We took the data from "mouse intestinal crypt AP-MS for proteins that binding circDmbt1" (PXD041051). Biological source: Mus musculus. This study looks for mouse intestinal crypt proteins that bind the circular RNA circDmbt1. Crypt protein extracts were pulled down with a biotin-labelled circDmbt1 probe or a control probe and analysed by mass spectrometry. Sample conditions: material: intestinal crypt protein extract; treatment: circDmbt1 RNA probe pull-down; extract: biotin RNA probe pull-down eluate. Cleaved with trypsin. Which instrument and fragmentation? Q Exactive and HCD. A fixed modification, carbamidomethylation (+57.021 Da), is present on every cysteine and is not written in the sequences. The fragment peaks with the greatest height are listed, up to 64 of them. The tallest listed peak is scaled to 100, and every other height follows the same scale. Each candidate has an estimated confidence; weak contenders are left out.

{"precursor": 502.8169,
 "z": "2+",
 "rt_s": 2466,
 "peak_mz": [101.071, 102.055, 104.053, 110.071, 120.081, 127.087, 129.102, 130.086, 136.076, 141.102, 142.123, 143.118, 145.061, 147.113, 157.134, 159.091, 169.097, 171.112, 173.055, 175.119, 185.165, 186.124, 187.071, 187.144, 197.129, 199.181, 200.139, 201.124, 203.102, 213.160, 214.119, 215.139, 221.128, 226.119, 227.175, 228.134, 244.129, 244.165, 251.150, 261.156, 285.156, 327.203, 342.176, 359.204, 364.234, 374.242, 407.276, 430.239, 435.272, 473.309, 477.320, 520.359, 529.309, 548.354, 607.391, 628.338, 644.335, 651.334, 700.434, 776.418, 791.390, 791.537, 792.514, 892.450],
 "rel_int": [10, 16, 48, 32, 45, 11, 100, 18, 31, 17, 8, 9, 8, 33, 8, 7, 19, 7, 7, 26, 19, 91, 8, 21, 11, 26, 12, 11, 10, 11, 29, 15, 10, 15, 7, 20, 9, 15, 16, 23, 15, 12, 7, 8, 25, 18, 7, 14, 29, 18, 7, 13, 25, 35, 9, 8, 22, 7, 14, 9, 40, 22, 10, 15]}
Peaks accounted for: 147.113 (y1 +K); 244.165 (y2 +P); 607.391 (y5 +LHL); 214.119 (b2 +NV); 285.156 (b3 +A); 129.102 (y1-H2O); 130.086 (y1-NH3); 186.124 (a2); 110.071 (imm. H)
Best hit: NVAILHLPK
Match probability: 0.98
Elemental formula: C47H81N13O11; Calculated mass: 1003.6179 Da; Mass error: +1.4 ppm; Cleavages seen: 5 of 8; Protein match: Granzyme A (Gzma, P11032); Residues: 128-136; Taxon: Mus musculus; Precursor neutral mass: 1003.619 Da; Order not fixed by the main ion series: N1-V2, L5-L7